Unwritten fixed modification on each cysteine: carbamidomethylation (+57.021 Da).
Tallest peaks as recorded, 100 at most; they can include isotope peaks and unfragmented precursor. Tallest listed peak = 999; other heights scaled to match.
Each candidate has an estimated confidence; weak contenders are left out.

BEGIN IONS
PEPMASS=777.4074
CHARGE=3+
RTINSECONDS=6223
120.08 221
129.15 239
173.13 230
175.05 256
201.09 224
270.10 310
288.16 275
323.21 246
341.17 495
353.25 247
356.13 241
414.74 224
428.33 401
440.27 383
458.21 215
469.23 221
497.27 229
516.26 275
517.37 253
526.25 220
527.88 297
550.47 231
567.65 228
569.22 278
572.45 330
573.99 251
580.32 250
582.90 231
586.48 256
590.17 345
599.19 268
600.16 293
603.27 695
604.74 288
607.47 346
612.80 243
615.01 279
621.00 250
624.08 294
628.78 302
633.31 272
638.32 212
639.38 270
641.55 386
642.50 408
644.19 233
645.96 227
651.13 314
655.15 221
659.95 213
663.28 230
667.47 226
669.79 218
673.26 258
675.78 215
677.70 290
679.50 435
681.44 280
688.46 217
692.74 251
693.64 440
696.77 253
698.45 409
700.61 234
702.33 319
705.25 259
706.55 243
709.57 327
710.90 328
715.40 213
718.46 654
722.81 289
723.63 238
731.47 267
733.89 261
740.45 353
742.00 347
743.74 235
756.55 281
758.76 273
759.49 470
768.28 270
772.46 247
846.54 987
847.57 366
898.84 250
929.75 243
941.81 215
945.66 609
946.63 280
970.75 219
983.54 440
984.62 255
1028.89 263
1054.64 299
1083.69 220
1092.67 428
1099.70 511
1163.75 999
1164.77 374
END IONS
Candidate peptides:
1) EASAVQLGVQAIAM[Oxidation]VQDSVELR	0.99
Theoretical neutral mass: 2329.1948 Da
Precursor error: +2.4 ppm
Share of listed intensity explained: 32%
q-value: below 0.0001
Neutral mass: 2329.200 Da
Order not shown by the fragments: E1-A2, S3-V5, Q6-G8, V9-Q10, V19-L21
Marked peaks: [(173.13, "a(2)"), (175.05, "y(1)"), (201.09, "b(2)"), (288.16, "b(3) or y(2)"), (440.27, "b(5)-H2O"), (458.21, "b(5)"), (516.26, "y(4)"), (527.88, "b(11) 2+"), (586.48, "b(6) or y(5)-NH3"), (603.27, "y(5)"), (681.44, "b(7)-H2O"), (693.64, "b(14) 2+"), (718.46, "y(6)"), (756.55, "b(8)"), (846.54, "y(7)"), (847.57, "y(7) M+1"), (945.66, "y(8)"), (946.63, "y(8) M+1"), (983.54, "b(10)"), (984.62, "b(10) M+1"), (1054.64, "b(11)"), (1092.67, "y(9)"), (1163.75, "y(10)"), (1164.77, "y(10) M+1")]

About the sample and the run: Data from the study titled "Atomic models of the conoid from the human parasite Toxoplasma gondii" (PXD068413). Sample origin: Toxoplasma gondii. The proteins were cleaved with trypsin. The spectra were recorded on Orbitrap Eclipse. MS2 resolution: low (0.5 m/z tolerance).